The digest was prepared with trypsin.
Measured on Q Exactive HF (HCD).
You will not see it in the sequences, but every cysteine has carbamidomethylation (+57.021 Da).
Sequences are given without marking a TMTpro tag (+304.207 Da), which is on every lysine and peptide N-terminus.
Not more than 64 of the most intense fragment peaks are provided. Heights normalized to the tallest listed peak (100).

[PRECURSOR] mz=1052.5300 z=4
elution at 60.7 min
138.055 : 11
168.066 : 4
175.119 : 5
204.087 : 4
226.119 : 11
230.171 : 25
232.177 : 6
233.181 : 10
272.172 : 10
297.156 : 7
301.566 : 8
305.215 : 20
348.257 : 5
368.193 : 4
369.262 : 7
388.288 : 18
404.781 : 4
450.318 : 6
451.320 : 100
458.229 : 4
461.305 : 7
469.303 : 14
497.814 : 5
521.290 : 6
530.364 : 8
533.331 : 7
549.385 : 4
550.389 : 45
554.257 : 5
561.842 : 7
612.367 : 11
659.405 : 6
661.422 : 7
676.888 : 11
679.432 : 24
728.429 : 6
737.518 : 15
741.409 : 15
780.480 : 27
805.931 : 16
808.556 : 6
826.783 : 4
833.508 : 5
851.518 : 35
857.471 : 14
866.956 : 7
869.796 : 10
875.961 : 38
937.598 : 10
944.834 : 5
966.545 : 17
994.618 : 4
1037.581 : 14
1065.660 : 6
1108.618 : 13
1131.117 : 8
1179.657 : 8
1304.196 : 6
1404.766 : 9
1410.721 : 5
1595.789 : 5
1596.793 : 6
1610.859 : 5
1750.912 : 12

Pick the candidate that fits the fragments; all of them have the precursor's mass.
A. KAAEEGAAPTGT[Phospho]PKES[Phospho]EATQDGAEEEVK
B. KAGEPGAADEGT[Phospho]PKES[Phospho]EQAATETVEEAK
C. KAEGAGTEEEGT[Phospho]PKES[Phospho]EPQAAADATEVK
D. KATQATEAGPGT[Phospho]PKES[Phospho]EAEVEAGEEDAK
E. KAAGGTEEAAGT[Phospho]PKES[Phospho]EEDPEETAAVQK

The peptide is KAEGAGTEEEGT[Phospho]PKES[Phospho]EPQAAADATEVK (C).

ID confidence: confident
Peak annotations:
226.119 int(PQ)
297.156 int(PQA)
305.215 intact tag
368.193 int(PQAA)
369.262 b(1)++
404.781 b(2)++
451.320 y(1)
469.303 b(3)++
497.814 b(4)++
530.364 int(PK)
533.331 b(5)++
550.389 y(2)
554.257 int(PQAAAD)
561.842 b(6)++
612.367 b(7)++
659.405 int(PKE)
661.422 y(3)-H2O
676.888 b(8)++
679.432 y(3)
737.518 b(1)
741.409 b(9)++
780.480 y(4)
805.931 b(10)++
808.556 b(2)
833.508 y(5)-H2O
851.518 y(5)
875.961 b(12)-H3PO4++
937.598 b(3)
966.545 y(6)
994.618 b(4)
1037.581 y(7)
1065.660 b(5)
1108.618 y(8)
1131.117 y(16)-H3PO4++
1179.657 y(9)
1404.766 y(11)
1610.859 b(10)
1750.912 b(12)-H3PO4